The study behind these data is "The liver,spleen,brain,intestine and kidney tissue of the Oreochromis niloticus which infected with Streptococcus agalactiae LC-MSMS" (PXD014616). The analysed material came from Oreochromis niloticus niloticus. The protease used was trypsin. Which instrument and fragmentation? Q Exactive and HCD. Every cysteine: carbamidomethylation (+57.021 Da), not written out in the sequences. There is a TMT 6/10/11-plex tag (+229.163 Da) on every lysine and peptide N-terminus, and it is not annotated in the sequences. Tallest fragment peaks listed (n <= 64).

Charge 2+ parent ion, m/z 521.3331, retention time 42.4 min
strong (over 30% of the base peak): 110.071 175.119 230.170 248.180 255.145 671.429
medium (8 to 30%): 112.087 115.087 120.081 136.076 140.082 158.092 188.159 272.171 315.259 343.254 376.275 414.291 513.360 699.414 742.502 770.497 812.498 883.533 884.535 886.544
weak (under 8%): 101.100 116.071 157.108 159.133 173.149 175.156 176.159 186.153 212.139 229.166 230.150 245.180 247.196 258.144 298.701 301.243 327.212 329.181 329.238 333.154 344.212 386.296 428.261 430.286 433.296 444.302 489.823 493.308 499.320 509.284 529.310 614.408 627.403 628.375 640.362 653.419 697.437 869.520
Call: LAVTGVPR
Est. probability: 99%
Formula: C44[13C]4H85N12[15N]O12
Error: -2.8 ppm
Share of listed intensity explained: 52%
Bonds covered: 7 of 7
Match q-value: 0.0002
Protein match: Transketolase (TKTL2, A0A669DGC0)
Stretches of unproven order: none
Annotation:
imm R-NH3	112.09
y1-H2O	157.11
y1-NH3	158.09
y1	175.12
intact tag	230.17
y2-NH3	255.15
internal VTG	258.14
y2	272.17
a1	315.26
internal AVTG	329.18
b1	343.25
a2	386.30
b2	414.29
y4	428.26
b3	513.36
y5	529.31
b4	614.41
y6	628.38
b5-H2O	653.42
b5	671.43
y7	699.41
a6	742.50
b6	770.50